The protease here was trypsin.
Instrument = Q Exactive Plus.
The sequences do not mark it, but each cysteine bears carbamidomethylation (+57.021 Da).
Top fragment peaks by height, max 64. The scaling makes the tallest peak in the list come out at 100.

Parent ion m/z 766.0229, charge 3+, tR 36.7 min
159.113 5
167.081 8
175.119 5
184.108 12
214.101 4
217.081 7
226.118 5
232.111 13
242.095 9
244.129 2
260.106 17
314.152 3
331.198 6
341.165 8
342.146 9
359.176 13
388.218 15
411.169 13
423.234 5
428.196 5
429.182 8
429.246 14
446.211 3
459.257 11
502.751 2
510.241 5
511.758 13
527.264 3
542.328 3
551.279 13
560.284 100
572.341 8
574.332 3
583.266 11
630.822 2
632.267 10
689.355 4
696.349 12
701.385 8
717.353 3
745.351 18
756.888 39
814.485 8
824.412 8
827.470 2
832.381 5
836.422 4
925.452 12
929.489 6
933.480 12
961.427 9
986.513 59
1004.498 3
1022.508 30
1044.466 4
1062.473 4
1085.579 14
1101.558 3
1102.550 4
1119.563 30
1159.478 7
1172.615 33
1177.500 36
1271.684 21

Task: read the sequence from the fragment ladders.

Precursor m/z 766.0229 at 3+ works out to 2295.047 Da neutral mass.

y ladder as read from the C-terminus, with water plus a proton (19.018) as the base:
y1 175.119: +156.101 = R
y3 423.234: +248.115 = perhaps F + T (order unknown)
y4 583.266: +160.032 = C(+57.02)
y5 696.349: +113.083 = L/I
y6 824.412: +128.063 = Q
y7 925.452: +101.040 = T
y8 1022.508: +97.056 = P
y9 1119.563: +97.055 = P
Gap between the last y ion and the whole peptide (MH+): 1176.49 = a gap, not read here

b series read N-terminus first; origin at a proton (1.007):
b2 244.129: +243.122 = perhaps D + K, or R + S (order unknown)
b(n) 632.267: +388.138 = a gap, not read here
b(n) 745.351: +113.084 = L/I
b(n) 832.381: +87.030 = S
b(n) 961.427: +129.046 = E
b(n) 1062.473: +101.046 = T
b(n) 1177.500: +115.027 = D

Combined: <gap 243.122><gap 388.138>LSETDPPTQLC<gap 248.115>R. These steps give only the mass of each gap. I and L are not distinguished.

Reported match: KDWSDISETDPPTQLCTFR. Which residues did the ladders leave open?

KD weighs 243.122, for the gap of 243.122.
WSD weighs 388.138, for the gap of 388.138.
TF weighs 248.116, for the gap of 248.115.
Its calculated mass is 2295.048 Da, and the precursor gives 2295.047.

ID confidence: 99%
Interpreted peaks: 175.119 [y1], 217.081 [internal SE], 226.118 [b2-H2O], 244.129 [b2], 423.234 [y3], 502.751 [y8-H2O^2], 511.758 [y8^2], 551.279 [y9-H2O^2], 560.284 [y9^2], 583.266 [y4], 632.267 [b5], 696.349 [y5], 717.353 [a6], 745.351 [b6], 824.412 [y6], 832.381 [b7], 925.452 [y7], 961.427 [b8], 1004.498 [y8-H2O], 1022.508 [y8], 1044.466 [b9-H2O], 1062.473 [b9], 1101.558 [y9-H2O], 1119.563 [y9], 1177.500 [b10]
Further peaks fit a co-eluting peptide: LGTVGPGYCDNNNPFDSNVVR (3+, m/z 765.69): 574.332 [y5], 689.355 [y6], 836.422 [y7], 933.480 [y8]